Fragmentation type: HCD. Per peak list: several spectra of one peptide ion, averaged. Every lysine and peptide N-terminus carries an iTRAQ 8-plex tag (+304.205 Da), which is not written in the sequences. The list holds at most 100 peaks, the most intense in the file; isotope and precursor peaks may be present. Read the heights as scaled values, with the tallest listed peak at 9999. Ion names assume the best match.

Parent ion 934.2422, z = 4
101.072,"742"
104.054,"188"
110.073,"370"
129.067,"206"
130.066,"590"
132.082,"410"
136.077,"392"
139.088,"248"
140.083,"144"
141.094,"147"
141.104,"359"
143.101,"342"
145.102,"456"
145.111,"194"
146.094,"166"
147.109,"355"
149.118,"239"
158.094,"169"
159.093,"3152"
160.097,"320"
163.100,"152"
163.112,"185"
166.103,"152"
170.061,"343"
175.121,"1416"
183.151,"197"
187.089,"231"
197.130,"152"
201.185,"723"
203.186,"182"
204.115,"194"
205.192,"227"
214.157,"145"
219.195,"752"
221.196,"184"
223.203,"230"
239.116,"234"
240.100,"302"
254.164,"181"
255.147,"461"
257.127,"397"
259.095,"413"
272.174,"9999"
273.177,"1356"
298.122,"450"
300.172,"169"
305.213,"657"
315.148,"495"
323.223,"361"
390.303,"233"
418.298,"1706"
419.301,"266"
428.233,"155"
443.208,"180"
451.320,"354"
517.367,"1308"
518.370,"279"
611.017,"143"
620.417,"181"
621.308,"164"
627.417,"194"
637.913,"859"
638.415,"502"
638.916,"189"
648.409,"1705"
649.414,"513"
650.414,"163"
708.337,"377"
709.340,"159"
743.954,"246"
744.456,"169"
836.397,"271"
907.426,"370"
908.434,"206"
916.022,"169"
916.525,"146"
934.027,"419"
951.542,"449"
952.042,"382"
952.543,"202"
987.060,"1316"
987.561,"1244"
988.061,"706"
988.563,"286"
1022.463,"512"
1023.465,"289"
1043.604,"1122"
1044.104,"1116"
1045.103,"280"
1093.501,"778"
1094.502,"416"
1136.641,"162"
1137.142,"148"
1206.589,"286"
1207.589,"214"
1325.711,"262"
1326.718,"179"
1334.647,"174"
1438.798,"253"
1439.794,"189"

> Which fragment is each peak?
immonium Q	101.072
immonium M	104.054
y1-NH3	158.094
immonium W	159.093
immonium W M+1	160.097
y1	175.121
y2-H2O	254.164
y2-NH3	255.147
int QQ	257.127
y2	272.174
y2 M+1	273.177
int LW	300.172
cleaved tag	305.213
int WQ	315.148
a1	390.303
b1	418.298
b1 M+1	419.301
int LWQ	428.233
int WQQ	443.208
b2	517.367
b2 M+1	518.370
a3	620.417
y5	621.308
int PPK	627.417
b6^2+	637.913
b6^2+ M+1	638.415
b6^2+ M+2	638.916
b3	648.409
b3 M+1	649.414
b3 M+2	650.414
y6	708.337
y6 M+1	709.340
b8^2+	743.954
b8^2+ M+1	744.456
y7	836.397
y8	907.426
y8 M+1	908.434
b11^2+	916.022
b11^2+ M+1	916.525
b12^2+	951.542
b12^2+ M+1	952.042
b12^2+ M+2	952.543
b13^2+	987.060
b13^2+ M+1	987.561
b13^2+ M+2	988.061
b13^2+ M+3	988.563
y9	1022.463
y9 M+1	1023.465
b14^2+	1043.604
b14^2+ M+1	1044.104
y10	1093.501
y10 M+1	1094.502
b15^2+	1136.641
b15^2+ M+1	1137.142
y11	1206.589
y11 M+1	1207.589
y12	1334.647

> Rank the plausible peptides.
IVMPPKPDENTAALWQQLADAQSSFDPR (prob. 99%)

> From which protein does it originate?
Curved DNA-binding protein (cbpA, P36659), residues 273 to 300.

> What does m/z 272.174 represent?
It is y2 at m/z 272.174: the last 2 residues (PR), charge 1+.